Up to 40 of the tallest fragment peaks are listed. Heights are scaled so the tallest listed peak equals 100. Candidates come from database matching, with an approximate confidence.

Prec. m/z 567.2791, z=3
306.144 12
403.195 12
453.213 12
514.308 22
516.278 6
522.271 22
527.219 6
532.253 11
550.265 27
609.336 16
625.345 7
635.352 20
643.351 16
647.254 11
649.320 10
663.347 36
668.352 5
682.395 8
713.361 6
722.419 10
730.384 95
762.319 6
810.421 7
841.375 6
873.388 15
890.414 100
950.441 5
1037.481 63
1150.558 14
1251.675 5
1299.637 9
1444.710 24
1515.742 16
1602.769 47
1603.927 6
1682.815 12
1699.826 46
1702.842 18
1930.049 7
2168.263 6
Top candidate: PSAFFLFC(cam)SENRPK [secure, 99%]
Elemental formula: C78H114N20O21S; Monoisotopic mass: 1698.8188 Da; Explained intensity: 82%; Bond coverage: 10 of 13; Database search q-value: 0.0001; Measured neutral mass: 1698.815 Da
Ion assignments:
890.41	y7
730.38	y6
1037.48	y8
1602.77	y13
1699.83	precursor
663.35	b6
550.27	b5
1444.71	y11
522.27	a5
514.31	y4
635.35	a6
643.35	y5
1515.74	y12
873.39	y7-17
1150.56	y9
403.20	b4
306.14	int(SAF)
453.21	int(SAFF)
532.25	b5-18
649.32	y10^2
810.42	b7
625.35	y5-18
713.36	y6-17

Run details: The specimen is from Mus musculus. Sample conditions: treatment: proximity-dependent biotinylation of Lima1 interactors; extract: anti-biotin antibody enrichment of biotinylated peptides. Protease: trypsin. Measurements were performed with timsTOF Pro as the instrument. Fragments with a clear isotope pattern were recalculated as singly charged ions.